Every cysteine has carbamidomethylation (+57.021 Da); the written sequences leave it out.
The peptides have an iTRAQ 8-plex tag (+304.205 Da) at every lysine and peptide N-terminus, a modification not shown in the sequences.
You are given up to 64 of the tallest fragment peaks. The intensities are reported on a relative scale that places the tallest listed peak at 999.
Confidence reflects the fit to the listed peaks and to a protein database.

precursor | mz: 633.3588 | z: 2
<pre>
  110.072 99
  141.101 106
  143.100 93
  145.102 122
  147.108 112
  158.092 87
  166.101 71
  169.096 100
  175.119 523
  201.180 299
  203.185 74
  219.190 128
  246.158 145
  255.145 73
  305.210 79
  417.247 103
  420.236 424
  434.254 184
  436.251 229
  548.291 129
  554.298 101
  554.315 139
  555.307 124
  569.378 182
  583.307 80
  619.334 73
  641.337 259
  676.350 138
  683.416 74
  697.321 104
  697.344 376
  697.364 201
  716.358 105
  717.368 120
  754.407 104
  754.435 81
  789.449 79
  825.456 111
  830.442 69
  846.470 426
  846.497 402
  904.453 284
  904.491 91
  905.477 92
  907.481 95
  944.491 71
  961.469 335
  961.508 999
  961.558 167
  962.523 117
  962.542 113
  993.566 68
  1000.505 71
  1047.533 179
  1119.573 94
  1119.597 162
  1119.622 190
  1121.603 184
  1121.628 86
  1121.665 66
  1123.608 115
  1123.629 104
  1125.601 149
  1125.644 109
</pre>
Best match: DYNPLLAR
Conf.: confident
Elemental formula: C50[13C]7H92N15[15N]O16 | Theoretical neutral mass: 1264.7082 Da | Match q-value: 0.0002 | From protein: Calponin-homology (CH) domain-containing protein (MAPRE3, A0ABI7XG98) | Order not shown by the fragments: P4-L5
Marked peaks: 175.12 y1, 246.16 y2, 569.38 y5, 683.42 y6, 846.47 y7, 420.24 b1, 583.31 b2, 697.34 b3, 907.48 b5, 158.09 y1-NH3, 555.31 a2, 305.21 whole tag

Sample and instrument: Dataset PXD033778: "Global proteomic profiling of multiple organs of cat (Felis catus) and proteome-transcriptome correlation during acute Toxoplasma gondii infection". The sample was sourced from Felis catus. Sample conditions: time: 7 days post-infection. Peptides were generated by digestion with trypsin. Acquisition was done on TripleTOF 5600.